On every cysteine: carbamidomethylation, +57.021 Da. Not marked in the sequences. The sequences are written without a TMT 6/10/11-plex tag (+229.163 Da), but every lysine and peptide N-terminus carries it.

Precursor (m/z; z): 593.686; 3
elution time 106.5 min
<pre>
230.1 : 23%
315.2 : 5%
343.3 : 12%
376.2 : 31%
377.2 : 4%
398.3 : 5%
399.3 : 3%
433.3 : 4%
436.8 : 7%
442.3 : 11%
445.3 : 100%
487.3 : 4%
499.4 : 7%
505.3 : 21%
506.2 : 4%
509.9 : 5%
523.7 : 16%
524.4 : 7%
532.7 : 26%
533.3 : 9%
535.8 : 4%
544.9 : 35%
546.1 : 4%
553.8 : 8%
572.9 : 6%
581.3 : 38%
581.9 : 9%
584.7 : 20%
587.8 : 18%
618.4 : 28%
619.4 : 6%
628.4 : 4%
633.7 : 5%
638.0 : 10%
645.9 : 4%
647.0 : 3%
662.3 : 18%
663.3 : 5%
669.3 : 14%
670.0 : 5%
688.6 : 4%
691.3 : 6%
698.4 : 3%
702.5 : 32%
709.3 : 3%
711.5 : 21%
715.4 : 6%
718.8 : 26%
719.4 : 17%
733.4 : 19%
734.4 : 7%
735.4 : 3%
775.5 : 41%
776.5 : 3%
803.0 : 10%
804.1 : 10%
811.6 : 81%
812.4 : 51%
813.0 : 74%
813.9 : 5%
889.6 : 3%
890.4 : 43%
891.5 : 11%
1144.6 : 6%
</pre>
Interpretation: LVGYLDRN(+0.98)LEK [99%]
Elemental formula: C75[13C]8H137N17[15N]2O23 | Share of listed intensity explained: 53% | Bonds covered: 10 of 10 | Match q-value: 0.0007 | Protein's organism: Homo sapiens | Order not fixed by the main ion series: none
Interpreted peaks: a1 at 315.2 | b1 at 343.3 | y1 at 376.2 | y1 isotope at 377.2 | b2 at 442.3 | y5^2+ at 445.3 | y2-H2O at 487.3 | b3 at 499.4 | y2 at 505.3 | y2 isotope at 506.2 | b7^2+ at 523.7 | b8^2+ at 581.3 | p-H2O^3+ at 587.8 | y3 at 618.4 | y3 isotope at 619.4 | b9^2+ at 638.0 | b4 at 662.3 | b4 isotope at 663.3 | y9^2+ at 669.3 | b10^2+ at 702.5 | y4-H2O at 715.4 | y10^2+ at 718.8 | y4 at 733.4 | y4 isotope at 734.4 | b5 at 775.5 | b5 isotope at 776.5 | y5 at 889.6 | b6 at 890.4 | b6 isotope at 891.5 | b8-NH3 at 1144.6

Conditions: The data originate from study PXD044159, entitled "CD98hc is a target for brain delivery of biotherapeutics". This sample is of Homo sapiens origin. Proteins were subjected to digestion with trypsin. Note that the data were acquired on Orbitrap Fusion with CID fragmentation. Fragments were measured at unit resolution, so match them within 0.5 m/z.